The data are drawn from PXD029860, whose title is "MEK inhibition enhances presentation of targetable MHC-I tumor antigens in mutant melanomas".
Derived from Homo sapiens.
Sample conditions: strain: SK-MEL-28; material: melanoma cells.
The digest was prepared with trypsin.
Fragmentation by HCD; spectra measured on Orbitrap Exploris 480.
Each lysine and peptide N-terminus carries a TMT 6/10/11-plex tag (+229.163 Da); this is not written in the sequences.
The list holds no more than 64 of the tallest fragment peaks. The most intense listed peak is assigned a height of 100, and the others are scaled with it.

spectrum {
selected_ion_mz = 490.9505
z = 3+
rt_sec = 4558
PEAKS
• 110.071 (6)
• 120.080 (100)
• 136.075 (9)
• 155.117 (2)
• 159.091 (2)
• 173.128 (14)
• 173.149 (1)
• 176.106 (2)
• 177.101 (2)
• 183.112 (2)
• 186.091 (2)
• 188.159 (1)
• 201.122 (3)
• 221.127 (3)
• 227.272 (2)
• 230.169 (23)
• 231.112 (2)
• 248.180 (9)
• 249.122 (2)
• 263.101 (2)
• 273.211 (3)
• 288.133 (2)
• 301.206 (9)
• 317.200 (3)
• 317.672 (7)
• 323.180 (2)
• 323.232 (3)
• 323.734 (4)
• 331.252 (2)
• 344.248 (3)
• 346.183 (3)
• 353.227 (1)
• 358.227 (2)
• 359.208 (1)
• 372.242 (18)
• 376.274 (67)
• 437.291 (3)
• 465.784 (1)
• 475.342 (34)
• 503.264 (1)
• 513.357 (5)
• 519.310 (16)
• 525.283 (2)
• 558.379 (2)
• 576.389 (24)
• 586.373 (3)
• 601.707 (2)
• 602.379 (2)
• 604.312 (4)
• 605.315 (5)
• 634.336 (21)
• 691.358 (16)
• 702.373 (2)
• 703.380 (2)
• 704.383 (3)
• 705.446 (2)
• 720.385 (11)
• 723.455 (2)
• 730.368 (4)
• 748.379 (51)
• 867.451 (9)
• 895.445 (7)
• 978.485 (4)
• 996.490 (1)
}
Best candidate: AAFDGGFTVK (0.99)
PTMs: only the fixed ones
Elemental formula: C63[13C]8H109N13[15N]2O18
Calculated mass: 1469.8284 Da
Mass error: +0.9 ppm
Protein's organism: Homo sapiens
Specificity: one end was not made by the enzyme
Order not shown by the fragments: none
Peak annotations: y1 (376.274); y2 (475.342); y3 (576.389); y4 (723.455); b1 (301.206); b2 (372.242); b3 (519.310); b4 (634.336); b5 (691.358); b6 (748.379); b7 (895.445); b8 (996.490); y3-H2O (558.379); y4-H2O (705.446); y4-H2O²⁺ (353.227); b6-H2O (730.368); b8-H2O (978.485); a1 (273.211); a2 (344.248); a6 (720.385); a7 (867.451); TV-CO internal (173.128); TV-H2O internal (183.112); TV internal (201.122); FT-CO internal (221.127); FT-H2O internal (231.112); FT internal (249.122); FD internal (263.101); immonium F (120.080); whole tag (230.169)